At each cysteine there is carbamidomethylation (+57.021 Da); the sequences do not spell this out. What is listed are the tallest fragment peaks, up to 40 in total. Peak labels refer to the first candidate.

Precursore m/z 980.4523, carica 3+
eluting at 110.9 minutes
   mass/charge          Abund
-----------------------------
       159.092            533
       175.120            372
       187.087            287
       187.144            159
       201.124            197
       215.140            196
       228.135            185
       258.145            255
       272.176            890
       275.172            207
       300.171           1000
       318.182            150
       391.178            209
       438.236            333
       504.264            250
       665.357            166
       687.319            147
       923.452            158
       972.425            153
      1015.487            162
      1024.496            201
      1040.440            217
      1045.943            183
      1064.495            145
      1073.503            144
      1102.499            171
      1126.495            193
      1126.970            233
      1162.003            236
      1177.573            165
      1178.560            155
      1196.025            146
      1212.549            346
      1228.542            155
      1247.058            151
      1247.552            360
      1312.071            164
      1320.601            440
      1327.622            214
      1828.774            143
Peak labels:
300.171 → b_2
272.176 → a_2
159.092 → imm(W)
1320.601 → y_23^2
1247.552 → y_22^2 iso1
1212.549 → y_10
438.236 → y_3
258.145 → y_2-NH3
504.264 → b_4
1162.003 → y_20^2
1040.440 → y_17^2
391.178 → WFG internal
275.172 → y_2
1024.496 → y_8
1126.495 → y_19^2
228.135 → NL internal
665.357 → y_5
1312.071 → y_23-NH3^2
923.452 → y_7
1247.058 → y_22^2
318.182 → FGL internal
Matches: {"IWFGLATAHDFESHDGMTEENLYQK": "very strong"}
Molecular formula: C132H187N33O42S; Matched intensity: 65%; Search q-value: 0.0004

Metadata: The proteins were cleaved with trypsin. Recorded on Q Exactive.